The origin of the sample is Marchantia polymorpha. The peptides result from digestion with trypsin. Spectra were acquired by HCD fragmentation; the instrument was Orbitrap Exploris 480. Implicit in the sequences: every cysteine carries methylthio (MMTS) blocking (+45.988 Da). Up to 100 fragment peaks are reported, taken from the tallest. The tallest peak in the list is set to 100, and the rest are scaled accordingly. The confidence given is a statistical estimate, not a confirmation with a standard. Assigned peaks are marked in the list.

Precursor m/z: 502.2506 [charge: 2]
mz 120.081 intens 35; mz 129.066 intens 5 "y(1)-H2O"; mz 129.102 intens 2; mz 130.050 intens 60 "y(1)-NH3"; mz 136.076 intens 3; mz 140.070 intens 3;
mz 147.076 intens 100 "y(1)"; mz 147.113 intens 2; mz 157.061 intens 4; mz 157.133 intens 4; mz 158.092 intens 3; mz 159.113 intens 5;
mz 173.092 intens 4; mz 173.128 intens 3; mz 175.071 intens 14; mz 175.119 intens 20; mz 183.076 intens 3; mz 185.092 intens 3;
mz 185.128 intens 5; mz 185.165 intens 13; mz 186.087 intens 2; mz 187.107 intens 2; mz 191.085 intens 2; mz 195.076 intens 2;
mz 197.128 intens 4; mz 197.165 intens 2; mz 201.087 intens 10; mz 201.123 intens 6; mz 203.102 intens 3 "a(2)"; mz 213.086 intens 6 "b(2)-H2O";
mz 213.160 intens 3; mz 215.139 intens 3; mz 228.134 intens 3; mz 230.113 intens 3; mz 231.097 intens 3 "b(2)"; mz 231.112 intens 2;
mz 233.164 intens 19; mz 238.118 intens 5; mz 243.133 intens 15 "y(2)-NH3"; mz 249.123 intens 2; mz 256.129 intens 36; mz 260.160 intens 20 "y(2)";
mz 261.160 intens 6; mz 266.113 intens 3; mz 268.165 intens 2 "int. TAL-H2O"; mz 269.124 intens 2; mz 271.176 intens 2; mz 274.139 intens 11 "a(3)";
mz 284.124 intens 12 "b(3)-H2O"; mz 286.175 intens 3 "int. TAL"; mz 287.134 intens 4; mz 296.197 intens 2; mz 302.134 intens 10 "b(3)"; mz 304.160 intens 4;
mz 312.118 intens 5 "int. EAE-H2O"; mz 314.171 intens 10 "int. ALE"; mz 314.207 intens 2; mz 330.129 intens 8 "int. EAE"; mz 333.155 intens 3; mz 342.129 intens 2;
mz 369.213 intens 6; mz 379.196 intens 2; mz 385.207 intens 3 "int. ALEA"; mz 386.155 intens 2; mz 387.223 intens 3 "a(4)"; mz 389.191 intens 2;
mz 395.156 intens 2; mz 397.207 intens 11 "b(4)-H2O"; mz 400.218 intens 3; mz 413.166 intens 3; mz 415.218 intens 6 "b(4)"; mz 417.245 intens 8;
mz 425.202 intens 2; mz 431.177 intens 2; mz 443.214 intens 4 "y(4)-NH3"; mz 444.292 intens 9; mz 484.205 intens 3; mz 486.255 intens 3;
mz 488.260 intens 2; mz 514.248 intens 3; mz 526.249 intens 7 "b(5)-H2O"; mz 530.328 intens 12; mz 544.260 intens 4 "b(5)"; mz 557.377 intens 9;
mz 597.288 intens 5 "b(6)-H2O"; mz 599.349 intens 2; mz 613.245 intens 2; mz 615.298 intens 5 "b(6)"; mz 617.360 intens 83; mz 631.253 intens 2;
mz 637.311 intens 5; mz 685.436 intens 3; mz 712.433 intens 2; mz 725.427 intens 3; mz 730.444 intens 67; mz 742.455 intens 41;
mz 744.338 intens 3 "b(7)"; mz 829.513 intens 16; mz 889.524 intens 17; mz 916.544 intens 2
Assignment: ETALEAELQ
Est. probability: 99%
PTMs: none
Elemental formula: C42H70N10O18
Share of listed intensity explained: 36%
Cleavages seen: 7 of 8
Observed mass: 1002.487 Da
Cleavage: one end was not made by the enzyme